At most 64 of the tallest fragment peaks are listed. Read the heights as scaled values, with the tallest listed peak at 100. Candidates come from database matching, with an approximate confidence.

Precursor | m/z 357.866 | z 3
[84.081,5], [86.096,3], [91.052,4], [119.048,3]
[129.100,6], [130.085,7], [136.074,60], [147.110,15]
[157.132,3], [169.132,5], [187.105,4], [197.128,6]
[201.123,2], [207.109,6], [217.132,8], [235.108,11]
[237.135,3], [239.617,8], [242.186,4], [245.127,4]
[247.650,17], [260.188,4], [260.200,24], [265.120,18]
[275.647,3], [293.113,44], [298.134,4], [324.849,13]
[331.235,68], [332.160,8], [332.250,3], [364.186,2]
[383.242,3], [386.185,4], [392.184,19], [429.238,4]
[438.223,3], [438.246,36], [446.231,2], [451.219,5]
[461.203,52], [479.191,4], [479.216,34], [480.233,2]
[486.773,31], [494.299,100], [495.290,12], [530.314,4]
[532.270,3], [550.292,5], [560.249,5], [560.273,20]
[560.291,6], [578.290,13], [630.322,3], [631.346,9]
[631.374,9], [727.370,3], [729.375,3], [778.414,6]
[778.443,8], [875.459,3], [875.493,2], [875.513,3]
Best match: YEVSVYALK (90%)
Modified residues: none; Monoisotopic mass: 1070.5648 Da; Intensity explained: 65%; Bonds covered: 6 of 8; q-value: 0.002; Source protein: Fibronectin (FN1, P02751); Residues: 1879-1887; Precursor neutral mass: 1070.576 Da; Order not shown by the fragments: Y1-E2, L8-K9
Peak assignments: 260.20 is y2+, 331.24 is y3+, 494.30 is y4+, 247.65 is y4++, 293.11 is b2+, 392.18 is b3+, 479.22 is b4+, 578.29 is b5+, 130.09 is y1-NH3+, 242.19 is y2-H2O+, 461.20 is b4-H2O+, 560.27 is b5-H2O+, 265.12 is a2+, 364.19 is a3+, 451.22 is a4+, 550.29 is a5+, 235.11 is YA internal, 84.08 is imm K-NH3, 86.10 is imm L/I, 136.07 is imm Y

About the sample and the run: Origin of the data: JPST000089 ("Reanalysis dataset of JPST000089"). Sample species: Homo sapiens. Fibroblast protein digest analysed without prefractionation on a 2 m monolithic silica C18 capillary column, TripleTOF 5600; searched with ProteinPilot, X!Tandem and Comet against UniProt/Swiss-Prot human, 1% FDR by target-decoy. Sample details: strain: TIG-120; material: dermal fibroblast cells. Enzyme used for proteolysis: trypsin. Measurements were performed with TripleTOF 5600 as the instrument.